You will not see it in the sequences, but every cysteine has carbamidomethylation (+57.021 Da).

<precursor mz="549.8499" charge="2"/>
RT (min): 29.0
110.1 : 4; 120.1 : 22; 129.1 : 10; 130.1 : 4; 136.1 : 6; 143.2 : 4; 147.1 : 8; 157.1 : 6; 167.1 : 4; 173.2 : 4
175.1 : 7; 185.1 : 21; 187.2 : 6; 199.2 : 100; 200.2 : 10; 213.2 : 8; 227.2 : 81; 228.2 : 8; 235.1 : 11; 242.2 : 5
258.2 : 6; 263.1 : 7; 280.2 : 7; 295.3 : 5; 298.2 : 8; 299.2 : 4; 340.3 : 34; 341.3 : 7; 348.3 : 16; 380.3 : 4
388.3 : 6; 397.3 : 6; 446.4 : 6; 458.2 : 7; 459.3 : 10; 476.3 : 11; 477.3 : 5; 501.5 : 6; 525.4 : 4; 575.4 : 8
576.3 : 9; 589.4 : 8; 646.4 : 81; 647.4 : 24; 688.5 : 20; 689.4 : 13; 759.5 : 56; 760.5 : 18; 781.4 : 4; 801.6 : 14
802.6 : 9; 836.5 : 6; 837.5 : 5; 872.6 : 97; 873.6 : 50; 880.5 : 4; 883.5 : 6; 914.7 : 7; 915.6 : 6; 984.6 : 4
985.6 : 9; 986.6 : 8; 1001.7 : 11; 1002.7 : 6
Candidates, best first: {"IILLGIQGSGK": 0.99}
Theoretical neutral mass: 1097.6808 Da
Mass error: +4.0 ppm
Bonds covered: 8 of 10
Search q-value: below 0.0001
Protein's organism: Nitrosopumilus maritimus
Residues the ladder does not order: G8-G10
Interpreted peaks: y1-H2O = 129.1 | y1 = 147.1 | y2-NH3 = 187.2 | a2 = 199.2 | b2 = 227.2 | y6²⁺ = 295.3 | b3 = 340.3 | y4 = 348.3 | y8²⁺ = 380.3 | y5-H2O = 458.2 | y5-NH3 = 459.3 | y5 = 476.3 | y5 M+1 = 477.3 | y6 = 589.4 | y7 = 646.4 | y7 M+1 = 647.4 | y8 = 759.5 | y8 M+1 = 760.5 | y9 = 872.6 | y9 M+1 = 873.6 | y10 = 985.6

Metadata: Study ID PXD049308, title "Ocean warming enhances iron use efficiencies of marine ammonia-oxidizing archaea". This one is from Nitrosopumilus maritimus SCM1. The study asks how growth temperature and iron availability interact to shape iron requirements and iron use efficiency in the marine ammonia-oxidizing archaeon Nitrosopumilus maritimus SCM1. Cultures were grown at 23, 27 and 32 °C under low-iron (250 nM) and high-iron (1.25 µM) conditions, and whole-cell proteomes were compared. Experimental condition: strain: SCM1; material: whole cells; medium: trace metal clean medium with 1 mM ammonia. Digested with trypsin. Spectra from Orbitrap Fusion. MS2 resolution: low (0.5 m/z tolerance).